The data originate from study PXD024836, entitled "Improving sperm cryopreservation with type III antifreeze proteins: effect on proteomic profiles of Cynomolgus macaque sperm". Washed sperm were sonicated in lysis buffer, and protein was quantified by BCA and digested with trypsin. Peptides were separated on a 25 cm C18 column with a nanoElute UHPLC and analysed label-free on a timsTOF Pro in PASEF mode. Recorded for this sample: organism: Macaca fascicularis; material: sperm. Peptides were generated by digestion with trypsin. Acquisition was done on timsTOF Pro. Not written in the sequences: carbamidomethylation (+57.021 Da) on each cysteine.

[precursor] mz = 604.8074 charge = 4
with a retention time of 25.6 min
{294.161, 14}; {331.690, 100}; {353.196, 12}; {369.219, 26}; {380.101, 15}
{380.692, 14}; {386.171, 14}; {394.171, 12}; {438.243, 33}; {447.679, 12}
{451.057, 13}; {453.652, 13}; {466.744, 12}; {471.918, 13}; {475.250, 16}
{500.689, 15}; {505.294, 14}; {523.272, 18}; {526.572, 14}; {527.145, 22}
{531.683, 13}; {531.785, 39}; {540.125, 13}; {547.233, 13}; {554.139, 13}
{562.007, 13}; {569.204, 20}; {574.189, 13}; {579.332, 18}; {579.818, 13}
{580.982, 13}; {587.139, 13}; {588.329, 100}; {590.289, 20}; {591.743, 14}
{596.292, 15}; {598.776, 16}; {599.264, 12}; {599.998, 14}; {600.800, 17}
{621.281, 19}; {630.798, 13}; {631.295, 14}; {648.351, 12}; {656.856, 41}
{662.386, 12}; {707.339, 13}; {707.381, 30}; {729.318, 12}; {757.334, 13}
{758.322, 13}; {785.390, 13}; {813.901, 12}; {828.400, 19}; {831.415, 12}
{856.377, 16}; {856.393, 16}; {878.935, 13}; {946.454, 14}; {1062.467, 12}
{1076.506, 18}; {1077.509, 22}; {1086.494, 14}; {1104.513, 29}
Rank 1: CEDRPVVFTHLLTADHRPPR
How sure: confident, 99%
Modified residues: only the fixed ones
Elemental formula: C105H166N34O30S
Intensity explained: 57%
Bond coverage: 10 of 19
Fragment annotation:
{294.161, 14} unknown; {331.690, 100} y5^2; {353.196, 12} unknown; {369.219, 26} y3; {380.101, 15} unknown
{380.692, 14} y6-17^2; {386.171, 14} unknown; {394.171, 12} unknown; {438.243, 33} y11^3; {447.679, 12} unknown
{451.057, 13} unknown; {453.652, 13} unknown; {466.744, 12} y8-17^2; {471.918, 13} y12^3; {475.250, 16} y8^2
{500.689, 15} unknown; {505.294, 14} unknown; {523.272, 18} y9-17^2; {526.572, 14} unknown; {527.145, 22} unknown
{531.683, 13} unknown; {531.785, 39} y9^2; {540.125, 13} unknown; {547.233, 13} unknown; {554.139, 13} unknown
{562.007, 13} unknown; {569.204, 20} unknown; {574.189, 13} unknown; {579.332, 18} y10-18^2; {579.818, 13} y10-17^2
{580.982, 13} unknown; {587.139, 13} unknown; {588.329, 100} y10^2; {590.289, 20} unknown; {591.743, 14} unknown
{596.292, 15} unknown; {598.776, 16} unknown; {599.264, 12} unknown; {599.998, 14} unknown; {600.800, 17} unknown
{621.281, 19} b10^2; {630.798, 13} unknown; {631.295, 14} b16^3; {648.351, 12} y11-17^2; {656.856, 41} y11^2
{662.386, 12} y5; {707.339, 13} unknown; {707.381, 30} y12^2; {729.318, 12} unknown; {757.334, 13} b6
{758.322, 13} unknown; {785.390, 13} unknown; {813.901, 12} unknown; {828.400, 19} a7; {831.415, 12} y7-17
{856.377, 16} unknown; {856.393, 16} b7; {878.935, 13} unknown; {946.454, 14} b16^2; {1062.467, 12} unknown
{1076.506, 18} a9; {1077.509, 22} a9 iso1; {1086.494, 14} b9-18; {1104.513, 29} b9